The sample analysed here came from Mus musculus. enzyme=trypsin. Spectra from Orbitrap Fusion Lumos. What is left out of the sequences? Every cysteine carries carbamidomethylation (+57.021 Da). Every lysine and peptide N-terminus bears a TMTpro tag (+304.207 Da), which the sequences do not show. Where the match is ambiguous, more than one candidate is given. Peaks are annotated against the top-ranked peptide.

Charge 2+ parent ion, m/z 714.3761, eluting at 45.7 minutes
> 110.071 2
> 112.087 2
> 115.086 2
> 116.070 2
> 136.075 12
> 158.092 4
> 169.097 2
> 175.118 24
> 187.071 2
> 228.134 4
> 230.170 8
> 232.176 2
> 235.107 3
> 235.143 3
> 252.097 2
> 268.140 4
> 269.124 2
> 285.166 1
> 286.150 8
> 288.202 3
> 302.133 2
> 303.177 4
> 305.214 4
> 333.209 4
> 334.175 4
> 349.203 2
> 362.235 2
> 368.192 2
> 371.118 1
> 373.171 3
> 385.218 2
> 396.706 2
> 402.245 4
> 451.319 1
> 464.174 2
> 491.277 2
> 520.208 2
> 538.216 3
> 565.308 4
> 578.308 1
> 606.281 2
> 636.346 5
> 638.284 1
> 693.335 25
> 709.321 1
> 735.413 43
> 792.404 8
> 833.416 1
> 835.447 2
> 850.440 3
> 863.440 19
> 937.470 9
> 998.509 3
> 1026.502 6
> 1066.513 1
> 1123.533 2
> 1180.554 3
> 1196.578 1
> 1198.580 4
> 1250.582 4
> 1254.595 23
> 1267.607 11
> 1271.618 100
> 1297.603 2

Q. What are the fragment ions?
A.
175.118,y1
303.177,y2
402.245,y3
565.308,y4
636.346,y5
735.413,y6
850.440,y7
937.470,y8
1066.513,y9
362.235,b1
491.277,b2
578.308,b3
693.335,b4
792.404,b5
863.440,b6
1026.502,b7
158.092,y1-NH3
285.166,y2-H2O
286.150,y2-NH3
385.218,y3-NH3
833.416,y7-NH3
835.447,a6
998.509,a7
228.134,int. VQ
235.107,int. AY
302.133,int. SDV
334.175,int. VAY
373.171,int. SDVA
112.087,Imm-R-NH3
136.075,Imm-Y
305.214,cleaved tag

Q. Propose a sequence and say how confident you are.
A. GESDVAYVQR, 0.99

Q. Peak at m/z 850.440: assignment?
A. The peak at m/z 850.440 comes from y7, that is, the last 7 residues (DVAYVQR), charge 1+.

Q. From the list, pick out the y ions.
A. y1, y2, y3, y4, y5, y6, y7, y8 and y9.

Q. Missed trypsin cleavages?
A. None were missed.